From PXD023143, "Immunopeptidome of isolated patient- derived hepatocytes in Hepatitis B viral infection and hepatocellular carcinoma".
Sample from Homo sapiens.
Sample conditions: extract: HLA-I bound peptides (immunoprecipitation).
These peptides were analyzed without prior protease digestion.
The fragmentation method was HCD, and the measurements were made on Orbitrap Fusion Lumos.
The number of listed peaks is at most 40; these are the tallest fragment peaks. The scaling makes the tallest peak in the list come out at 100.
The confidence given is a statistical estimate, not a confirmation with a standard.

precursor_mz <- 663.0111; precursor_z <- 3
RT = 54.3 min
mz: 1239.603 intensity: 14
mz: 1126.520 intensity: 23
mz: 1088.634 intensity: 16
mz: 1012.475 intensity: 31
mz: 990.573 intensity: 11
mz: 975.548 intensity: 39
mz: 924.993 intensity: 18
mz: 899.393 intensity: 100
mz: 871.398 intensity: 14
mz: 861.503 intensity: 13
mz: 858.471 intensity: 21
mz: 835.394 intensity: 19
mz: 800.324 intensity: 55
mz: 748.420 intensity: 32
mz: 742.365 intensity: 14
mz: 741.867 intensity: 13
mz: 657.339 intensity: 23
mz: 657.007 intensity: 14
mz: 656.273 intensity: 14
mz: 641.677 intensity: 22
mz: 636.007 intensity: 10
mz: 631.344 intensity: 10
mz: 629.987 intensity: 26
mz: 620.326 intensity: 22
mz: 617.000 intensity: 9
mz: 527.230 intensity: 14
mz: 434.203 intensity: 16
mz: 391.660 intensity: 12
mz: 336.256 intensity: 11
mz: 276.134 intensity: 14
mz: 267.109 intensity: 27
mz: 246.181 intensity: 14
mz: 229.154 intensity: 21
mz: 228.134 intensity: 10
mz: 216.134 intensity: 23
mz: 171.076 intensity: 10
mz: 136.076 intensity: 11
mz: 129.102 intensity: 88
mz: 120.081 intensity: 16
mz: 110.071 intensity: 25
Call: HEM[Oxidation]IESGVINLKDATSKV - confident
Monoisotopic mass: 1986.0092 Da | Intensity explained: 70% | From protein: ATP synthase F(1) complex subunit beta, mitochondrial (ATP5F1B, P06576) | Protein's organism: Homo sapiens | Neutral mass: 1986.011 Da
Assignments:
b8 899.393
b7 800.324
y9 975.548
y7 748.420
b9 1012.475
b2 267.109
immonium H 110.071
internal-SK 216.134
parent-NH3³⁺ 657.339
b10 1126.520
parent-CH4SO³⁺ 641.677
y6 620.326
y2-NH3 229.154
b8-CH4SO 835.394
y10 1088.634
b4 527.230
b11 1239.603
b5 656.273
b13²⁺ M+1 742.365
y2 246.181
a8 871.398
parent-H2O³⁺ 657.007
y8 861.503
b13²⁺ 741.867
b7-H2O²⁺ 391.660
internal-IN 228.134